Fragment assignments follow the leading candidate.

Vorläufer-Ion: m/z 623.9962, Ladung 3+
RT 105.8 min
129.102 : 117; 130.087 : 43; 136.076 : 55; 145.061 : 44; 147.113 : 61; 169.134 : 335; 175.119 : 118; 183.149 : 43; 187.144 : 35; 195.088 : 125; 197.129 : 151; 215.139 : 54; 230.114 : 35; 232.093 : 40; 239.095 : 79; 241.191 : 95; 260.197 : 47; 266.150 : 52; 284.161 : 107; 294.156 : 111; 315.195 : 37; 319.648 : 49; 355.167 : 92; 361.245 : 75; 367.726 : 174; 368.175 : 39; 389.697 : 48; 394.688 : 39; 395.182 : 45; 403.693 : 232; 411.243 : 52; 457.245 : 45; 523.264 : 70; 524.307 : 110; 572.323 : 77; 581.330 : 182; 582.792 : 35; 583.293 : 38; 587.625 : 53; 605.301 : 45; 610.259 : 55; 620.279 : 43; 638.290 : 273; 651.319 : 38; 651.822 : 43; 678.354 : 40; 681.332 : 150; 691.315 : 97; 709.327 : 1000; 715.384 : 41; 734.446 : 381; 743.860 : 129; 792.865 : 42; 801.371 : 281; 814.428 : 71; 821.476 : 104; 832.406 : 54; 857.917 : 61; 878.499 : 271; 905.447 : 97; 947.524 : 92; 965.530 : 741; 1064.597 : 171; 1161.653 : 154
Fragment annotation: 147.113: y1; 260.197: y2; 361.245: y3; 524.307: y4; 734.446: y6; 367.726: y6²⁺; 821.476: y7; 411.243: y7²⁺; 878.499: y8; 965.530: y9; 1064.597: y10; 1161.653: y11; 581.330: y11²⁺; 195.088: b2; 294.156: b3; 523.264: b5; 638.290: b6; 319.648: b6²⁺; 709.327: b7; 355.167: b7²⁺; 403.693: b8²⁺; 905.447: b9; 129.102: y1-H2O; 130.087: y1-NH3; 947.524: y9-H2O; 572.323: y11-H2O²⁺; 620.279: b6-H2O; 691.315: b7-H2O; 394.688: b8-H2O²⁺; 395.182: b8-NH3²⁺; 681.332: a7; 145.061: internal SG; 169.134: internal PV-CO; 187.144: internal TI-CO; 197.129: internal PV; 215.139: internal TI; 230.114: internal TQ; 232.093: internal SGS; 266.150: internal PVS-H2O; 284.161: internal PVS; 136.076: immonium Y
Possible identities: {"GHVTQDAPVSGSPIYTIK": "99%"}
Modifications: none
Formula: C83H132N22O27
Calculated mass: 1868.9632 Da
Precursor error: +1.9 ppm
Matched intensity: 80%
Bonds covered: 14 of 17
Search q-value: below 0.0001
Taxon: Drosophila melanogaster
Measured neutral mass: 1868.967 Da
Stretches of unproven order: G1-H2, T4-Q5, P13-I14

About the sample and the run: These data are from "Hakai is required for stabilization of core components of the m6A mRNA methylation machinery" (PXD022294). The sample was sourced from Drosophila melanogaster. Conditions of this sample: strain: S2R+; material: cells; genotype: control knockdown (lacZ dsRNA). Proteins were cut into peptides with trypsin. MS instrument: Q Exactive Plus | fragmentation: HCD.